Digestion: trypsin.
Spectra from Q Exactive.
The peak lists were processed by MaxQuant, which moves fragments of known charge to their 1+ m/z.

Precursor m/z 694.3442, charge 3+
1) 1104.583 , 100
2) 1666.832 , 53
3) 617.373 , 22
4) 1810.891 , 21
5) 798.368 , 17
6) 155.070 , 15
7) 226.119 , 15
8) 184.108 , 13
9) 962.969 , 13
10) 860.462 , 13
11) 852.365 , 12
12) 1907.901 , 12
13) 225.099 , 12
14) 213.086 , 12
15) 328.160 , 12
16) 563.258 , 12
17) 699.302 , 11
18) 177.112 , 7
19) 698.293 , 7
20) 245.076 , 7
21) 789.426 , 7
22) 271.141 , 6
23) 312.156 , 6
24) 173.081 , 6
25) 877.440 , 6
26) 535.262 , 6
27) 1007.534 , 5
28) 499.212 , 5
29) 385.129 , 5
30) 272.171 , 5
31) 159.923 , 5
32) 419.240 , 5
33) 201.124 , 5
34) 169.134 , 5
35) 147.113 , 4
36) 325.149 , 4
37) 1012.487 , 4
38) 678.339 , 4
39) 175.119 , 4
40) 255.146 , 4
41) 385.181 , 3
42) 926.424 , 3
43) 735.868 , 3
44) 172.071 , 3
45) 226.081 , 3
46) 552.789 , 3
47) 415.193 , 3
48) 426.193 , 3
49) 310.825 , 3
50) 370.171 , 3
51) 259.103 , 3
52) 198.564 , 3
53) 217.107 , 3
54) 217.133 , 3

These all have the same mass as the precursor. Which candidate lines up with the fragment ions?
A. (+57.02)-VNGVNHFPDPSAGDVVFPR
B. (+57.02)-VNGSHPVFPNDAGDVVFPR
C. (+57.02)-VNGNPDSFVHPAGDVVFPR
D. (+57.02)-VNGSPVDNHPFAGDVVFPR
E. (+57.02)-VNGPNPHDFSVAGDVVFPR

D

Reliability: 0.85
What each peak is:
  172.071 int NG
  175.119 y1
  255.146 y2-NH3
  259.103 int NGS
  271.141 b2
  272.171 y2
  312.156 int PVD
  328.160 b3
  415.193 b4
  419.240 y3
  552.789 y10^2
  563.258 int PVDNH
  617.373 y5
  678.339 y12^2
  735.868 y13^2
  789.426 y7
  860.462 y8
  877.440 y16^2
  962.969 y18^2
  1007.534 y9
  1104.583 y10
  1666.832 y15
  1810.891 y17
  1907.901 y18-NH3